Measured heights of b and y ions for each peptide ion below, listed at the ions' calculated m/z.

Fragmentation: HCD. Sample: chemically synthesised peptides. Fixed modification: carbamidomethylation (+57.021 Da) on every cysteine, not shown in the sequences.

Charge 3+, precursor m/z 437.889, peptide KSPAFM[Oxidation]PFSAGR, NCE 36
	157.097[2] b3++
	175.119[15] y1
	216.134[3] b2
	232.140[4] y2
	303.178[9] y3
	317.669[3] y6++
	339.668[2] b6++
	384.224[18] b4
	390.210[53] y4
	531.293[39] b5
	537.278[24] y5
	634.331[100] y6
	678.328[4] b6

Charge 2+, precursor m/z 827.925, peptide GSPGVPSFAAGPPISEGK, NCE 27
	204.134[3] y2
	299.135[12] b4
	398.203[31] b5
	420.209[3] y4
	495.256[2] b6
	629.327[33] y13++
	678.862[3] y14++
	727.398[12] y7
	729.357[2] b8
	755.899[42] y16++
	784.420[15] y8
	855.457[9] y9
	926.494[8] y10
	1073.563[4] y11
	1160.595[5] y12
	1257.647[100] y13

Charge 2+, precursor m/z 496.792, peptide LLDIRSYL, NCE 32
	132.102[4] y1
	227.175[9] b2
	342.202[3] b3
	538.298[8] y4
	651.382[43] y5
	698.420[2] b6
	766.409[100] y6
	861.483[3] b7
	879.493[28] y7

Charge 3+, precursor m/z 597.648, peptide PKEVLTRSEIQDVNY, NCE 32
	182.081[87] y1
	226.155[31] b2
	296.124[27] y2
	355.198[17] b3
	454.266[9] b4
	520.790[23] b9++
	567.350[4] b5
	577.332[35] b10++
	641.362[26] b11++
	698.875[100] b12++
	748.409[23] b13++
	805.431[11] b14++
	1040.573[5] b9
	1153.658[6] b10
	1396.743[4] b12

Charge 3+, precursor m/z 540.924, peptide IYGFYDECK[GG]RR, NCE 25
	277.155[6] b2
	334.176[1] b3
	431.719[3] y5++
	570.764[5] y7++
	644.308[5] b5
	672.809[100] y9++
	754.341[48] y10++

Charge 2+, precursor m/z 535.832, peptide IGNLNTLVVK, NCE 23
	147.113[33] y1
	171.113[42] b2
	246.181[36] y2
	285.156[54] b3
	345.250[19] y3
	393.758[2] y7++
	398.240[23] b4
	450.779[39] y8++
	458.334[10] y4
	479.290[9] y9++
	512.283[6] b5
	559.381[23] y5
	613.330[3] b6
	673.424[91] y6
	726.414[3] b7
	786.508[38] y7
	825.483[9] b8
	900.551[47] y8
	924.551[8] b9
	957.573[100] y9